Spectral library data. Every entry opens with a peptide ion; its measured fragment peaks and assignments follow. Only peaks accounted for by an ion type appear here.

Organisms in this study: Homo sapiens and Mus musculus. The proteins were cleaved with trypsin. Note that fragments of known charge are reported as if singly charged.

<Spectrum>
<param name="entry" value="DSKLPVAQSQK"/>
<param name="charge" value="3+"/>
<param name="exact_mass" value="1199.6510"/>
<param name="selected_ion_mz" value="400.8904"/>
<productMz>101.071 129.102 130.085 147.112 331.161 362.201 426.232 444.241 473.233 490.261 541.294 561.295 640.363</productMz>
<RelativeIntensity>17 100 14 32 11 38 34 98 21 25 42 86 22</RelativeIntensity>
<assignment>"immonium Q" "y1-H2O" "y1-NH3" "y1" "b3" "y3" "b4-H2O" "b4" "y4-NH3" "y4" "b5" "y5" "b6"</assignment>
</Spectrum>
Assignment confidence: almost certain

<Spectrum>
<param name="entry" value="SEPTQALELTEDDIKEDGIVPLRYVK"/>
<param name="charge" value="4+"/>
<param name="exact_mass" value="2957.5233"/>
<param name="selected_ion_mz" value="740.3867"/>
<productMz>101.071 102.055 129.102 136.075 147.112 157.133 171.112 185.127 185.165 189.086 199.107 213.158 215.138 217.081 327.165 398.200 640.328 775.478 944.990 1052.071 1173.114 1275.650 1416.806 1759.928 1990.038 2232.159 2345.228 2416.295 2526.316 2544.324 2724.412 2742.438</productMz>
<RelativeIntensity>3 3 8 7 3 3 4 3 3 12 4 2 3 10 3 5 3 19 3 5 3 9 3 3 13 12 5 5 9 3 7 100</RelativeIntensity>
<assignment>"immonium Q" "immonium E" "y1-H2O" "immonium Y" "y1" "int(AL-CO)" "int(GI)" "int(AL)" "int(IV-CO)" "a2" "int(PT)" "int(IV)" "int(LT)" "b2" "int(PTQ)" "int(PTQA)" "int(PTQALE)" "y6" "y16++" "y18++" "y20++" "b23++" "y12" "y15" "y17" "y19" "y20" "y21" "y22-H2O" "y22" "y24-H2O" "y24"</assignment>
</Spectrum>
Assignment confidence: almost certain